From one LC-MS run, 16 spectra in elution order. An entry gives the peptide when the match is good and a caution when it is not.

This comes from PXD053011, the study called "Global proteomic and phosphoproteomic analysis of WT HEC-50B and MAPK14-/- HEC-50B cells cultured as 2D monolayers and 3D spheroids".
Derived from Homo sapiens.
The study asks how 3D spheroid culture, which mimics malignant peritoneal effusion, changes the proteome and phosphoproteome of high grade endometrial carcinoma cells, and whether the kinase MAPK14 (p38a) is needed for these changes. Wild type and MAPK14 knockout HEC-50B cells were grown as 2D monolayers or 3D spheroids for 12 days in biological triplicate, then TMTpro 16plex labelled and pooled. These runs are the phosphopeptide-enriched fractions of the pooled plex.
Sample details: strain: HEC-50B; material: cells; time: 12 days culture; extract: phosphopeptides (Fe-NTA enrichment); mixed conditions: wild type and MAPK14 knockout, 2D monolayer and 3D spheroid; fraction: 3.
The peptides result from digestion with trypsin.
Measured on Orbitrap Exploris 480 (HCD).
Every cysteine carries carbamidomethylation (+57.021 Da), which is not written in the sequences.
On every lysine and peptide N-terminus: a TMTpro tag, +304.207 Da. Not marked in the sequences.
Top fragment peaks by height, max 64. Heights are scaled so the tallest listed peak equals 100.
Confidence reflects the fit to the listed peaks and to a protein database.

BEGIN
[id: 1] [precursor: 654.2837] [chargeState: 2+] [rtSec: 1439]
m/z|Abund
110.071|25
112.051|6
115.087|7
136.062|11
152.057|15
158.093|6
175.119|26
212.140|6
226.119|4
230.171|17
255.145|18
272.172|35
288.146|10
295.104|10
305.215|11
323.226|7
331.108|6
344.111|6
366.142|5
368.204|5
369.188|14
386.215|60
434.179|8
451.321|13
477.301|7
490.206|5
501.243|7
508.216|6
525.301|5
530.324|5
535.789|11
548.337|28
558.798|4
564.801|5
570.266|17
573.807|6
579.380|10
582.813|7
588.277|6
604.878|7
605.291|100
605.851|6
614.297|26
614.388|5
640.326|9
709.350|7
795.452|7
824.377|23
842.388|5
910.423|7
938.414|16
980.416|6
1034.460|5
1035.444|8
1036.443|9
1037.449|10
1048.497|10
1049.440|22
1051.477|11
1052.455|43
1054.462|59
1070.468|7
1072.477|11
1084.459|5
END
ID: GYDS(ph)DNPR
Est. probability: 99%
Modifications: phosphorylation on S4 | Formula: C45[13C]7H80N13[15N]2O22P | Intensity explained: 41% | Bond coverage: 6 of 7
Assigned peaks:
- 175.119: y1
- 272.172: y2
- 386.215: y3
- 501.243: y4
- 525.301: b2
- 640.326: b3
- 158.093: y1-NH3
- 255.145: y2-NH3
- 368.204: y3-H2O
- 369.188: y3-NH3
- 570.266: y5-H3PO4
- 709.350: b4-H3PO4
- 824.377: b5-H3PO4
- 938.414: b6-H3PO4
- 605.291: precursor-H3PO4++
- 305.215: whole tag

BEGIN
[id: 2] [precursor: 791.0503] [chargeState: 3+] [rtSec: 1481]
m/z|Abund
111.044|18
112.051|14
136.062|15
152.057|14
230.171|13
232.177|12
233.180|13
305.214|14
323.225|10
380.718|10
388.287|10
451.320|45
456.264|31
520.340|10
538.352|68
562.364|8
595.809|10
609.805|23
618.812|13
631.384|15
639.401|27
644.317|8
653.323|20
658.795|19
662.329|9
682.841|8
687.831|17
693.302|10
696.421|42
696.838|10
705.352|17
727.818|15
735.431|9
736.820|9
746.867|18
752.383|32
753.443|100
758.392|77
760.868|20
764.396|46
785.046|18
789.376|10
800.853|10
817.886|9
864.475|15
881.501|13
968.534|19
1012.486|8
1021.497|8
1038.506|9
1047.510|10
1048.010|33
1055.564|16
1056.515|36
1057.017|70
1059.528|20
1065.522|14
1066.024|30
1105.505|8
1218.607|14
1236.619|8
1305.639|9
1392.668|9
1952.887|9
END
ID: TRS(ph)EGGGTGESSQGGTSK
Est. probability: 90%
Modifications: phosphorylation on S3 | Formula: C79[13C]14H158N25[15N]4O40P | Intensity explained: 53% | Bond coverage: 9 of 17
Assigned peaks:
- 451.320: y1
- 538.352: y2
- 639.401: y3
- 696.421: y4
- 753.443: y5
- 881.501: y6
- 968.534: y7
- 1055.564: y8
- 562.364: b2
- 658.795: b10++
- 520.340: y2-H2O
- 735.431: y5-H2O
- 864.475: y6-NH3
- 631.384: b3-H3PO4
- 380.718: b4-H3PO4++
- 1218.607: b10-H3PO4
- 609.805: b10-H3PO4++
- 1305.639: b11-H3PO4
- 653.323: b11-H3PO4++
- 693.302: b11-H2O++
- 1392.668: b12-H3PO4
- 696.838: b12-H3PO4++
- 736.820: b12-H2O++
- 760.868: b13-H3PO4++
- 800.853: b13-H2O++
- 789.376: b14-H3PO4++
- 817.886: b15-H3PO4++
- 758.392: precursor-H3PO4+++
- 785.046: precursor-H2O+++
- 305.214: whole tag

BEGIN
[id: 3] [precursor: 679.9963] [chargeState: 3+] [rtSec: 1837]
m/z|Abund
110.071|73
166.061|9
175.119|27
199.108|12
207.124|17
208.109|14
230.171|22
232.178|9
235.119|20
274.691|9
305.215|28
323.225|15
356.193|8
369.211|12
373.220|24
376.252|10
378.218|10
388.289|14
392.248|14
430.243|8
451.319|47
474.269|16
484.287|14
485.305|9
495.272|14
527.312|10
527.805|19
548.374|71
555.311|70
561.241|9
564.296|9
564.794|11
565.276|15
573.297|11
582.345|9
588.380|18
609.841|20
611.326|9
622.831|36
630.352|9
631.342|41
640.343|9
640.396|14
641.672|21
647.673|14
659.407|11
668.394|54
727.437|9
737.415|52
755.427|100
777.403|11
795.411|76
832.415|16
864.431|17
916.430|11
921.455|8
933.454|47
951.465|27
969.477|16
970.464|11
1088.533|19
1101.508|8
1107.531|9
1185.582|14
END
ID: SYISPHSS(ph)PSHTPTR
Est. probability: 98%
Modifications: phosphorylation on S8 | Formula: C79[13C]7H134N23[15N]2O30P | Intensity explained: 53% | Bond coverage: 10 of 14
Assigned peaks:
- 175.119: y1
- 373.220: y3
- 474.269: y4
- 611.326: y5
- 795.411: y7
- 392.248: b1
- 555.311: b2
- 668.394: b3
- 755.427: b4
- 495.272: b6++
- 356.193: y3-NH3
- 777.403: y7-H2O
- 864.431: y8-H3PO4
- 951.465: y9-H3PO4
- 1088.533: y10-H3PO4
- 1185.582: y11-H3PO4
- 737.415: b4-H2O
- 573.297: b8-H3PO4++
- 527.312: a2
- 640.396: a3
- 199.108: int. TP
- 207.124: int. PH-CO
- 235.119: int. PH
- 110.071: imm. H
- 305.215: whole tag

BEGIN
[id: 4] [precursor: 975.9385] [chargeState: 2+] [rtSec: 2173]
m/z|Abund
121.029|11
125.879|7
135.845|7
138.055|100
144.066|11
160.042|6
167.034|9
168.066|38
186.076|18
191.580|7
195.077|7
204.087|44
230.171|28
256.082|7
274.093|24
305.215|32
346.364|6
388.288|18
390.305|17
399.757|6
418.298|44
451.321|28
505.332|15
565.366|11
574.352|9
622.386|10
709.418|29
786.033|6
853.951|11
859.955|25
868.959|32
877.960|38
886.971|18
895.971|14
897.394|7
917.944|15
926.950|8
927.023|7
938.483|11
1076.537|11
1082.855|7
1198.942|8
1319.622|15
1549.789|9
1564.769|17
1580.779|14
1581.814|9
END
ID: LSS(ph)SSS(ph)NDSGNK
Est. probability: 25%
Other possibilities: LSS(ph)S(ph)SSNDSGNK (25%); LSS(ph)SS(ph)SNDSGNK (20%); LSSS(ph)SS(ph)NDSGNK (10%); none of these (20%)
These differ only in where the modification sits.
Assigned peaks, taking the likeliest candidate:
- 451.321: y1
- 565.366: y2
- 622.386: y3
- 709.418: y4
- 938.483: y6
- 418.298: b1
- 505.332: b2
- 574.352: b3-H3PO4
- 390.305: a1
- 926.950: precursor-H3PO4++
- 305.215: whole tag

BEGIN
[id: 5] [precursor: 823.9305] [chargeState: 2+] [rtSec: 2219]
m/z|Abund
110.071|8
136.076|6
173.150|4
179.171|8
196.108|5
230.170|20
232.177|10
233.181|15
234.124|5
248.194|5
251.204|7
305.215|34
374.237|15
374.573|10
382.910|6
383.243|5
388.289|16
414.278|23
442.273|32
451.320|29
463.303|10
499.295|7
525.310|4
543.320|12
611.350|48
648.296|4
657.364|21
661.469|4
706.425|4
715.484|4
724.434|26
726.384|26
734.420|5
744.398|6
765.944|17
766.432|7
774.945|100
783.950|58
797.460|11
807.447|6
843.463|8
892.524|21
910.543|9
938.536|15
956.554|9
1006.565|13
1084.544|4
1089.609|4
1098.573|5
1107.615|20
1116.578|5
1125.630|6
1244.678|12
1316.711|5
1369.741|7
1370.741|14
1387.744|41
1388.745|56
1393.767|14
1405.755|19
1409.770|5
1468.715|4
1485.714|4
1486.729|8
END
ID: HTNS(ph)VICK
Est. probability: 99%
Modifications: phosphorylation on S4 | Formula: C55[13C]14H118N15[15N]4O22PS | Intensity explained: 46% | Bond coverage: 6 of 7
Assigned peaks:
- 451.320: y1
- 611.350: y2
- 724.434: y3
- 442.273: b1
- 543.320: b2
- 657.364: b3
- 706.425: y3-H2O
- 892.524: y5-H3PO4
- 1006.565: y6-H3PO4
- 1107.615: y7-H3PO4
- 525.310: b2-H2O
- 726.384: b4-H3PO4
- 938.536: b6-H3PO4
- 1098.573: b7-H3PO4
- 414.278: a1
- 774.945: precursor-H3PO4++
- 110.071: imm. H
- 305.215: whole tag

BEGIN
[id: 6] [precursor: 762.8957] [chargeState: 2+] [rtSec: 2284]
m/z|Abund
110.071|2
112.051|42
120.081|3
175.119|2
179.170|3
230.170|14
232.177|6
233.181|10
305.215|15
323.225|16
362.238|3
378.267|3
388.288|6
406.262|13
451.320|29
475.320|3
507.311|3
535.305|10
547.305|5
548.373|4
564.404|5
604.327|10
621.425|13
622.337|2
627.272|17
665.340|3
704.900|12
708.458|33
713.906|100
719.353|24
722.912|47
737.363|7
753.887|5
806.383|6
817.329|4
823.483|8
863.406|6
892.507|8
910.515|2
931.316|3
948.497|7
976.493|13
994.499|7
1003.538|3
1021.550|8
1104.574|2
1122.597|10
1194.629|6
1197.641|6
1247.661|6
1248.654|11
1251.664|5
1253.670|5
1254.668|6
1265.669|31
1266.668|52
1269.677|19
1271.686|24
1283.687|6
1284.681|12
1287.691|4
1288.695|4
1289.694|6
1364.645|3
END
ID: TES(ph)DSGLK
Est. probability: 98%
Modifications: phosphorylation on S3 | Formula: C49[13C]14H108N11[15N]4O25P | Intensity explained: 41% | Bond coverage: 7 of 7
Assigned peaks:
- 451.320: y1
- 564.404: y2
- 621.425: y3
- 708.458: y4
- 823.483: y5
- 406.262: b1
- 535.305: b2
- 817.329: b4
- 892.507: y6-H3PO4
- 1021.550: y7-H3PO4
- 604.327: b3-H3PO4
- 719.353: b4-H3PO4
- 806.383: b5-H3PO4
- 863.406: b6-H3PO4
- 976.493: b7-H3PO4
- 378.267: a1
- 507.311: a2
- 713.906: precursor-H3PO4++
- 753.887: precursor-H2O++
- 305.215: whole tag

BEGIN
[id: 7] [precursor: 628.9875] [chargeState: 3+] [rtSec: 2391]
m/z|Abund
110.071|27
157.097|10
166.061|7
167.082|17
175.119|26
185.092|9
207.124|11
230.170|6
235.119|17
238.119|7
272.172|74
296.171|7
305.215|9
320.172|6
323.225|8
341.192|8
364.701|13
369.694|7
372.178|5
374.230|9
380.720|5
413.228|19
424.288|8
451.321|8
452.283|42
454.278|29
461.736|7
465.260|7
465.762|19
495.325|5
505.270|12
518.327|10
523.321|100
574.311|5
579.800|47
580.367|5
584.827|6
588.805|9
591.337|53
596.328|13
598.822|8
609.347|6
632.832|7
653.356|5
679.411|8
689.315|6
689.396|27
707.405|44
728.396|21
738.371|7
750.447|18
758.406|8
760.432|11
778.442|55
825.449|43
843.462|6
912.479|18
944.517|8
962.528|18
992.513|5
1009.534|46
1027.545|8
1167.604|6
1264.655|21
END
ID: FAPSAPSPHHIS(ph)PR
Est. probability: 99%
Modifications: phosphorylation on S12 | Formula: C76[13C]7H127N22[15N]2O24P | Intensity explained: 81% | Bond coverage: 8 of 13
Assigned peaks:
- 175.119: y1
- 272.172: y2
- 689.315: y5
- 452.283: b1
- 523.321: b2
- 707.405: b4
- 778.442: b5
- 962.528: b7
- 598.822: b9++
- 341.192: y3-H3PO4
- 454.278: y4-H3PO4
- 591.337: y5-H3PO4
- 296.171: y5-H3PO4++
- 728.396: y6-H3PO4
- 364.701: y6-H3PO4++
- 825.449: y7-H3PO4
- 413.228: y7-H3PO4++
- 912.479: y8-H3PO4
- 1009.534: y9-H3PO4
- 505.270: y9-H3PO4++
- 1167.604: y11-H3PO4
- 1264.655: y12-H3PO4
- 632.832: y12-H3PO4++
- 689.396: b4-H2O
- 760.432: b5-H2O
- 944.517: b7-H2O
- 758.406: b12-H3PO4++
- 424.288: a1
- 495.325: a2
- 679.411: a4
- 750.447: a5
- 596.328: precursor-H3PO4+++
- 157.097: int. PS-CO
- 167.082: int. PS-H2O
- 185.092: int. PS
- 207.124: int. PH-CO
- 235.119: int. PH
- 372.178: int. PHH
- 110.071: imm. H
- 305.215: whole tag

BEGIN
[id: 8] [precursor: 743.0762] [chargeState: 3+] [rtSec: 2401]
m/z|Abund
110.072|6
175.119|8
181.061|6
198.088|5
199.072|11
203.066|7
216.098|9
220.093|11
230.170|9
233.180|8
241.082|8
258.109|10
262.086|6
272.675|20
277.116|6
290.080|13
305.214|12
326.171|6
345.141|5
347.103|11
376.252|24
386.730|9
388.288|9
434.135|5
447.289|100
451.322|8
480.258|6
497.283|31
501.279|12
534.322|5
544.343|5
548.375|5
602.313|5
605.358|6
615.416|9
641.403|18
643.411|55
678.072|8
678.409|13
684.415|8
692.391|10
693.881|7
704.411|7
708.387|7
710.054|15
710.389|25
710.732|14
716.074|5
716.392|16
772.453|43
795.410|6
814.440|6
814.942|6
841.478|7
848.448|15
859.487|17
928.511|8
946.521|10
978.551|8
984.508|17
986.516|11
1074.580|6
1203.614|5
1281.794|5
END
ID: TQASSS(ph)PAALKPPAGR
Est. probability: 70%
Other possibilities: TQASS(ph)SPAALKPPAGR (20%)
These differ only in where the modification sits.
Assigned peaks, taking the likeliest candidate:
- 175.119: y1
- 497.283: y5
- 1281.794: y10
- 641.403: y10++
- 534.322: b2
- 605.358: b3
- 692.391: b4
- 480.258: y5-NH3
- 716.392: y11-NH3++
- 848.448: b6-H3PO4
- 305.214: whole tag

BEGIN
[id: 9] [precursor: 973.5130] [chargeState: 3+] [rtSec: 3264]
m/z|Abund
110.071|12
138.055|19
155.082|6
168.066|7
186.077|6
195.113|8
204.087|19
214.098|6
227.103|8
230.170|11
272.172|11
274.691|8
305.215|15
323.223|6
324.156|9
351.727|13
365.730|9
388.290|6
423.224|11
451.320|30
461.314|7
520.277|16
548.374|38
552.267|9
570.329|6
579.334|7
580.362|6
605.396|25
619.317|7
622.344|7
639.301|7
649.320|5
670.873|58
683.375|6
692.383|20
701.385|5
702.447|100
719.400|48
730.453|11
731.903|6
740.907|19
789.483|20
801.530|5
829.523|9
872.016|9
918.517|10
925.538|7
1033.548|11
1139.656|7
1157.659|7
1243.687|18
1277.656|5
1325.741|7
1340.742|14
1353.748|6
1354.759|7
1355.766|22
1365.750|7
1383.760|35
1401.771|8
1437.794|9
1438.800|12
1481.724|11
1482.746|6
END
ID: RLSS(ph)VSGPSPEPPPLDESPGPK
Est. probability: 40%
Other possibilities: RLS(ph)SVSGPSPEPPPLDESPGPK (30%); RLSSVSGPS(ph)PEPPPLDESPGPK (25%)
These differ only in where the modification sits.
Assigned peaks, taking the likeliest candidate:
- 451.320: y1
- 548.374: y2
- 274.691: y2++
- 605.396: y3
- 702.447: y4
- 351.727: y4++
- 789.483: y5
- 918.517: y6
- 1033.548: y7
- 1243.687: y9
- 622.344: y9++
- 1340.742: y10
- 670.873: y10++
- 1437.794: y11
- 719.400: y11++
- 461.314: b1
- 1481.724: b11
- 730.453: b4-H3PO4
- 365.730: b4-H3PO4++
- 829.523: b5-H3PO4
- 1157.659: b9-H3PO4
- 579.334: b9-H3PO4++
- 619.317: b9-H2O++
- 1383.760: b11-H3PO4
- 692.383: b11-H3PO4++
- 740.907: b12-H3PO4++
- 155.082: int. GP
- 195.113: int. PP
- 227.103: int. PE
- 324.156: int. PEP
- 423.224: int. PPLD
- 520.277: int. PPPLD
- 552.267: int. PPLDE
- 639.301: int. PPLDES
- 649.320: int. PPPLDE
- 305.215: whole tag
- 1438.800: y11 iso1

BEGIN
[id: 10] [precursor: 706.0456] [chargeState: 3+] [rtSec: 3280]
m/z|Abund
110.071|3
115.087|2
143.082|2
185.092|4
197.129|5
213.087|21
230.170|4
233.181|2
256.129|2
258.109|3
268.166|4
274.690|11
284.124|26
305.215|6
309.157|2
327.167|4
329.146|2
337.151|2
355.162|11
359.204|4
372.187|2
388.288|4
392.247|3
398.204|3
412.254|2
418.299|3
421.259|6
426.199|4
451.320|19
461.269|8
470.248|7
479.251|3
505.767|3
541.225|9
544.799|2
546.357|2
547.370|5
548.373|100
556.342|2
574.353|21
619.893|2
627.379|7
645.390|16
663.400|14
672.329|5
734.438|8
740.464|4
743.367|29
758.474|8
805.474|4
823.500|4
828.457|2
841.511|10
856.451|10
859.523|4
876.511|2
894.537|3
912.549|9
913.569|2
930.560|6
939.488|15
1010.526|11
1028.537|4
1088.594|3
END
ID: SS(ph)IALTAPDAAADPK
Est. probability: 95%
Modifications: phosphorylation on S2 | Formula: C77[13C]14H153N18[15N]4O32P | Intensity explained: 77% | Bond coverage: 11 of 14
Assigned peaks:
- 451.320: y1
- 548.373: y2
- 274.690: y2++
- 663.400: y3
- 734.438: y4
- 805.474: y5
- 876.511: y6
- 1088.594: y8
- 544.799: y8++
- 392.247: b1
- 672.329: b3
- 743.367: b4
- 856.451: b5
- 1028.537: b7
- 461.269: b2-H3PO4
- 574.353: b3-H3PO4
- 645.390: b4-H3PO4
- 758.474: b5-H3PO4
- 859.523: b6-H3PO4
- 939.488: b6-H2O
- 930.560: b7-H3PO4
- 1010.526: b7-H2O
- 828.457: a5
- 115.087: int. AA-CO
- 143.082: int. AA
- 185.092: int. PD-CO
- 213.087: int. PD
- 258.109: int. DAA
- 284.124: int. APD
- 329.146: int. DAAA
- 355.162: int. APDA
- 426.199: int. PDAAA
- 541.225: int. PDAAAD
- 305.215: whole tag

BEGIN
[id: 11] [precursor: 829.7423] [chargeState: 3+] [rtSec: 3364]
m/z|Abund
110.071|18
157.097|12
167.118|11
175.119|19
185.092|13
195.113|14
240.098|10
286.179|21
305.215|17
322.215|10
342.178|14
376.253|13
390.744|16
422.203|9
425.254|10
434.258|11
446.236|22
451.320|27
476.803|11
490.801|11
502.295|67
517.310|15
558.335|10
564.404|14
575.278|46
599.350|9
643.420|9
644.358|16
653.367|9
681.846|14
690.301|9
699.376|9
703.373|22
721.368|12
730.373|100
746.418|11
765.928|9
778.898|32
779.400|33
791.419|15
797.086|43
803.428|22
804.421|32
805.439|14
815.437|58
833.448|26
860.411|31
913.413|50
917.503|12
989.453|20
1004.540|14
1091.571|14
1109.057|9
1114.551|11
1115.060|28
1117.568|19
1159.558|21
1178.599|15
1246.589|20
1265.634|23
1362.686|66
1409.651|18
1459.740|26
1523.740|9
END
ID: AGS(ph)PFSPPPSSSSLTGEAAISR
Est. probability: 99%
Modifications: phosphorylation on S3 | Formula: C98[13C]7H169N26[15N]2O39P | Intensity explained: 54% | Bond coverage: 13 of 21
Assigned peaks:
- 175.119: y1
- 517.310: y5
- 703.373: y7
- 804.421: y8
- 917.503: y9
- 1004.540: y10
- 1091.571: y11
- 1178.599: y12
- 1265.634: y13
- 1362.686: y14
- 681.846: y14++
- 1459.740: y15
- 730.373: y15++
- 778.898: y16++
- 376.253: b1
- 721.368: y15-H2O++
- 502.295: b3-H3PO4
- 599.350: b4-H3PO4
- 746.418: b5-H3PO4
- 833.448: b6-H3PO4
- 913.413: b6-H2O
- 797.086: precursor-H3PO4+++
- 157.097: int. SP-CO
- 167.118: int. PP-CO
- 185.092: int. SP
- 195.113: int. PP
- 305.215: whole tag
- 779.400: y16++ iso1

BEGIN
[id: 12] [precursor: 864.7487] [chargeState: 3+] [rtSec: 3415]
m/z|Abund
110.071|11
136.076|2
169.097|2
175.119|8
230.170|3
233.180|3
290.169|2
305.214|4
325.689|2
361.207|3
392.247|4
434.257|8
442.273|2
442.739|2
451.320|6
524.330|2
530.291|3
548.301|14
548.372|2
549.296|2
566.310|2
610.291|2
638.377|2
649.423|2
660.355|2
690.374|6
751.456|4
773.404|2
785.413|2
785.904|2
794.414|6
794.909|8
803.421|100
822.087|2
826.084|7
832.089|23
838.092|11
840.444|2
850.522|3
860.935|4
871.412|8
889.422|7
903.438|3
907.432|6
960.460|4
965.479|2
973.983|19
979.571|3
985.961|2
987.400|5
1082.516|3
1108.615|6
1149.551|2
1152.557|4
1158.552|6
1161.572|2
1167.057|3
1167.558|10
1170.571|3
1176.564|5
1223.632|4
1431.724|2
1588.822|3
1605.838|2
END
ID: SSS(ph)PEDPERDEEVLNHVLR
Est. probability: 90%
Other possibilities: SS(ph)SPEDPERDEEVLNHVLR (5%)
These differ only in where the modification sits.
Modifications: phosphorylation on S3 | Formula: C99[13C]7H172N29[15N]2O42P | Intensity explained: 64% | Bond coverage: 13 of 18
Assigned peaks, taking the likeliest candidate:
- 175.119: y1
- 524.330: y4
- 638.377: y5
- 751.456: y6
- 850.522: y7
- 979.571: y8
- 1108.615: y9
- 1223.632: y10
- 690.374: y11++
- 1605.838: y13
- 803.421: y13++
- 860.935: y14++
- 973.983: y16++
- 392.247: b1
- 987.400: b6
- 1588.822: y13-NH3
- 794.414: y13-H2O++
- 794.909: y13-NH3++
- 548.301: b3-H3PO4
- 889.422: b6-H3PO4
- 985.961: b15-H3PO4++
- 832.089: precursor-H3PO4+++
- 110.071: imm. H
- 305.214: whole tag

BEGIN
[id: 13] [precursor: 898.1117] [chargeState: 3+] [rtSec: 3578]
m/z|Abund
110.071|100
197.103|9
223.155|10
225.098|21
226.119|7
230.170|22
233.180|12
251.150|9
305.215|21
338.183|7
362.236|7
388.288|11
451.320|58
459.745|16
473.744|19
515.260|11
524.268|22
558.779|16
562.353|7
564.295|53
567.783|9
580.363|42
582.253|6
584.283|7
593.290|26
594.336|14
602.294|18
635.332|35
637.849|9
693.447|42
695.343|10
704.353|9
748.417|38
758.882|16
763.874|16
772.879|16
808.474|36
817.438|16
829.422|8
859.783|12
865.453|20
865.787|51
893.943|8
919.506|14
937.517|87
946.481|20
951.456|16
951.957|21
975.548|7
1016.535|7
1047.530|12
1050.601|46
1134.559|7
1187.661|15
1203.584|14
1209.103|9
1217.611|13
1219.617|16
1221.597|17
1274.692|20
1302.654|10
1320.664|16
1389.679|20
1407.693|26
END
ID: GSDALS(ph)ETSSVSHIEDLEK
Est. probability: 95%
Modifications: phosphorylation on S6 | Formula: C98[13C]14H185N24[15N]4O45P | Intensity explained: 73% | Bond coverage: 12 of 18
Assigned peaks:
- 451.320: y1
- 580.363: y2
- 693.447: y3
- 808.474: y4
- 937.517: y5
- 1050.601: y6
- 1187.661: y7
- 594.336: y7++
- 1274.692: y8
- 637.849: y8++
- 362.236: b1
- 564.295: b3
- 635.332: b4
- 748.417: b5
- 562.353: y2-H2O
- 919.506: y5-H2O
- 817.438: b6-H3PO4
- 946.481: b7-H3PO4
- 1047.530: b8-H3PO4
- 1134.559: b9-H3PO4
- 1221.597: b10-H3PO4
- 1320.664: b11-H3PO4
- 1407.693: b12-H3PO4
- 772.879: b13-H3PO4++
- 829.422: b14-H3PO4++
- 893.943: b15-H3PO4++
- 951.456: b16-H3PO4++
- 865.453: precursor-H3PO4+++
- 197.103: int. SH-CO
- 223.155: int. HI-CO
- 225.098: int. SH
- 251.150: int. HI
- 338.183: int. SHI
- 110.071: imm. H
- 305.215: whole tag
- 865.787: precursor-H3PO4+++ iso1
- 951.957: b16-H3PO4++ iso1

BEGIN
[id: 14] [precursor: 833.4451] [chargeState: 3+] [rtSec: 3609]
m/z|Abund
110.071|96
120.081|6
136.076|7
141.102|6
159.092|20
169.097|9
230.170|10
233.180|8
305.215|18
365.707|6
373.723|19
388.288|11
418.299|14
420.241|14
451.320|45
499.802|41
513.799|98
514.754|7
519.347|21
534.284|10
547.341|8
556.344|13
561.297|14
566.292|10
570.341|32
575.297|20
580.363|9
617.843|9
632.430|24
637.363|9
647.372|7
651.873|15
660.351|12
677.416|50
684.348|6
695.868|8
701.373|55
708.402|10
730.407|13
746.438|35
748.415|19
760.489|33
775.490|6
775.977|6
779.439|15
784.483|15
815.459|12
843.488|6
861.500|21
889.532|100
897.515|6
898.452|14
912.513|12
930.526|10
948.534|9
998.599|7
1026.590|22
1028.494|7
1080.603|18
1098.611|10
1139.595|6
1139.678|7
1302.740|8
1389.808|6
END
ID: LTIQEHLYPAPSS(ph)PEK
Est. probability: 98%
Modifications: phosphorylation on S13 | Formula: C98[13C]14H179N22[15N]4O35P | Intensity explained: 59% | Bond coverage: 12 of 15
Assigned peaks:
- 451.320: y1
- 580.363: y2
- 677.416: y3
- 1028.494: y6
- 514.754: y6++
- 418.299: b1
- 519.347: b2
- 632.430: b3
- 760.489: b4
- 889.532: b5
- 1026.590: b6
- 513.799: b6++
- 1139.678: b7
- 570.341: b7++
- 1302.740: b8
- 651.873: b8++
- 746.438: y4-H3PO4
- 373.723: y4-H3PO4++
- 930.526: y6-H3PO4
- 1098.611: y8-H3PO4
- 998.599: a6
- 141.102: int. PA-CO
- 169.097: int. PA
- 110.071: imm. H
- 136.076: imm. Y
- 305.215: whole tag

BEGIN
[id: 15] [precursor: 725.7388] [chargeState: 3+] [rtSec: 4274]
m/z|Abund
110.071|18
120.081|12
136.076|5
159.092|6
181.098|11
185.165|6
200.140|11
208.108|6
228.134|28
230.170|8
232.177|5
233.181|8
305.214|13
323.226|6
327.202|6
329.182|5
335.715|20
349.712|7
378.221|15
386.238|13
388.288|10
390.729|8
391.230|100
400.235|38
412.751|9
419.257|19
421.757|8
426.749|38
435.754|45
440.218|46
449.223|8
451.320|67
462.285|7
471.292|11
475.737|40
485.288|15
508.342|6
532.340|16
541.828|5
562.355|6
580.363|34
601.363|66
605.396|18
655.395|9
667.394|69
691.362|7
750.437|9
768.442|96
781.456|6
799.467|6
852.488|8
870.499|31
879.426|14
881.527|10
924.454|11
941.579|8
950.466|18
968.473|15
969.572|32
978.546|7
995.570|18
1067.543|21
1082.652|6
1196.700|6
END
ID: NLS(ph)PTAVINITSEK
Est. probability: 99%
Modifications: phosphorylation on S3 | Formula: C80[13C]14H162N19[15N]4O32P | Intensity explained: 51% | Bond coverage: 10 of 13
Assigned peaks:
- 451.320: y1
- 580.363: y2
- 667.394: y3
- 768.442: y4
- 881.527: y5
- 995.570: y6
- 419.257: b1
- 532.340: b2
- 968.473: b6
- 1067.543: b7
- 562.355: y2-H2O
- 750.437: y4-H2O
- 978.546: y6-NH3
- 601.363: b3-H3PO4
- 799.467: b5-H3PO4
- 879.426: b5-H2O
- 870.499: b6-H3PO4
- 950.466: b6-H2O
- 969.572: b7-H3PO4
- 1082.652: b8-H3PO4
- 1196.700: b9-H3PO4
- 200.140: int. IN-CO
- 228.134: int. IN
- 327.202: int. VIN
- 329.182: int. NIT
- 305.214: whole tag

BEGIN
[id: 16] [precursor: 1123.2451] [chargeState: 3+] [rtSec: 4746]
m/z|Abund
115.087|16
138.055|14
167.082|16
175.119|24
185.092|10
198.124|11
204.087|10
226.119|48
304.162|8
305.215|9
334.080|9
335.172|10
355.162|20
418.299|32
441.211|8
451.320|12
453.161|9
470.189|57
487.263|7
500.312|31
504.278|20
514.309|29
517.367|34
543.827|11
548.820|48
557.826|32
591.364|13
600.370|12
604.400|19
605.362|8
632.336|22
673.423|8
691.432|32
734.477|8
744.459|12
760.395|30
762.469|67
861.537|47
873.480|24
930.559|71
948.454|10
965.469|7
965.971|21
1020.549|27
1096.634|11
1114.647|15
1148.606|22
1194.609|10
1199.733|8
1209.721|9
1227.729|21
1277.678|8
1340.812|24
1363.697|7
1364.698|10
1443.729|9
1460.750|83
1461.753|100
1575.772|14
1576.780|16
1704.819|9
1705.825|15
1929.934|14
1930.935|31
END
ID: LVSSAVS(ph)PSIIPQEDPSQQFLQQSLER
Est. probability: 99%
Modifications: phosphorylation on S7 | Formula: C138[13C]7H237N36[15N]2O51P | Intensity explained: 76% | Bond coverage: 19 of 26
Assigned peaks:
- 175.119: y1
- 304.162: y2
- 504.278: y4
- 632.336: y5
- 760.395: y6
- 873.480: y7
- 1020.549: y8
- 1148.606: y9
- 1363.697: y11
- 1460.750: y12
- 1575.772: y13
- 1704.819: y14
- 1929.934: y16
- 965.469: y16++
- 418.299: b1
- 517.367: b2
- 604.400: b3
- 691.432: b4
- 762.469: b5
- 861.537: b6
- 1443.729: y12-NH3
- 673.423: b4-H2O
- 744.459: b5-H2O
- 930.559: b7-H3PO4
- 1114.647: b9-H3PO4
- 1194.609: b9-H2O
- 1227.729: b10-H3PO4
- 1340.812: b11-H3PO4
- 734.477: a5
- 167.082: int. PS-H2O
- 185.092: int. PS
- 198.124: int. PQ-CO
- 226.119: int. PQ
- 355.162: int. PQE
- 441.211: int. PSQQ
- 470.189: int. PQED
- 305.215: whole tag
- 1364.698: y11 iso1
- 1461.753: y12 iso1
- 1576.780: y13 iso1
- 1705.825: y14 iso1
- 1930.935: y16 iso1